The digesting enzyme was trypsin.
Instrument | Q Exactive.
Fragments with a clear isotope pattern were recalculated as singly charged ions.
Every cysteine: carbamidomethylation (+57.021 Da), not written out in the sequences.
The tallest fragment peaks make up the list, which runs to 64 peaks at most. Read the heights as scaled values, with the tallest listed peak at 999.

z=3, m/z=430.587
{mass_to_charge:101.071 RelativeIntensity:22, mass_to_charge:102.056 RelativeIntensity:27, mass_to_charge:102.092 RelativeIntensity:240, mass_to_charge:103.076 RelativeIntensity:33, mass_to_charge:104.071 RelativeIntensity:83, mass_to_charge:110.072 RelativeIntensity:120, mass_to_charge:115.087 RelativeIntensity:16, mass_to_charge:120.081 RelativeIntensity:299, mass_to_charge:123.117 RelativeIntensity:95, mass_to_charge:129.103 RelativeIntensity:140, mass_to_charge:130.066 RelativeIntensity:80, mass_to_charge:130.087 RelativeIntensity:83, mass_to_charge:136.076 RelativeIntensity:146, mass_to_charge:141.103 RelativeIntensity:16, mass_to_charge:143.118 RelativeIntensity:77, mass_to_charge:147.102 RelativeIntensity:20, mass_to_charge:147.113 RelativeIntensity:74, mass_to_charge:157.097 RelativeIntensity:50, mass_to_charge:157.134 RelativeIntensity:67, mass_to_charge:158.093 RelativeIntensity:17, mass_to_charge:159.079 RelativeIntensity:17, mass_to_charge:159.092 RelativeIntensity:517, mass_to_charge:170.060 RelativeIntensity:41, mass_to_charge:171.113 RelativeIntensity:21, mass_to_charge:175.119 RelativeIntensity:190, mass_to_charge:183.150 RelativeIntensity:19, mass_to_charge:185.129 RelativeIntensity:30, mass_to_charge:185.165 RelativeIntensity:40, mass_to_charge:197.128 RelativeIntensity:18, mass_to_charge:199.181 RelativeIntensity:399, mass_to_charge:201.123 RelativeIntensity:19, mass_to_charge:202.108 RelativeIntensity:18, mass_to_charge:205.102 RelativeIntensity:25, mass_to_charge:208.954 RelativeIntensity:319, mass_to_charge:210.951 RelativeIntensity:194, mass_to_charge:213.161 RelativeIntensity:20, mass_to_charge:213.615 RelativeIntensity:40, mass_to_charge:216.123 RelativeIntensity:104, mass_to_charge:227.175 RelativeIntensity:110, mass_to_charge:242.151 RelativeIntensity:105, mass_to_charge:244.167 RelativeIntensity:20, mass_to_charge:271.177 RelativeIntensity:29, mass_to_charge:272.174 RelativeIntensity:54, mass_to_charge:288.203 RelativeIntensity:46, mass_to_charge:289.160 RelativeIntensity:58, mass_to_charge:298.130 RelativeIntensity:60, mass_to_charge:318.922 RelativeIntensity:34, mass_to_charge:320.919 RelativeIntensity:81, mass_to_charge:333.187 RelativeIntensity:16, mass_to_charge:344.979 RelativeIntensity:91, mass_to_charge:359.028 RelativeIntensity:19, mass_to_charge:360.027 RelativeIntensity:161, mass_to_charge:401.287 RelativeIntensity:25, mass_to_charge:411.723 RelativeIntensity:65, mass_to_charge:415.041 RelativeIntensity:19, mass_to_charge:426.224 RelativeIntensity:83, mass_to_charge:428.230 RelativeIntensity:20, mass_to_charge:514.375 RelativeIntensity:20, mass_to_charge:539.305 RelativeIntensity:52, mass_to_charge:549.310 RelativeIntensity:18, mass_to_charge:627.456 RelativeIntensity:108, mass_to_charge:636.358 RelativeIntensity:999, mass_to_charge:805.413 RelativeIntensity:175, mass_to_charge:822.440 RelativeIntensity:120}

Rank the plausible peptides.
- LLAGLWPLHGGR (confidence 0.99)

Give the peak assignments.
636.358 = y6; 159.092 = immonium W; 199.181 = a2; 175.119 = y1; 805.413 = y7-NH3; 822.440 = y7; 110.072 = immonium H; 227.175 = b2; 242.151 = internal LAG; 426.224 = y4; 143.118 = internal GL-CO; 157.134 = internal LA-CO; 411.723 = y7(2+); 289.160 = y3; 539.305 = y5; 213.615 = y4(2+); 185.129 = internal LA; 205.102 = y4-NH3(2+); 171.113 = internal GL; 428.230 = internal AGLW; 158.093 = y1-NH3

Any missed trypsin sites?
Missed cleavages: none.

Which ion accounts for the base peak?
m/z 636.358 represents y6, namely the last 6 residues (PLHGGR), charge 1+.

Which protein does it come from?
ABC transporter, putative (Tb04.1D20.510, Q57Y09), residues 484 to 495.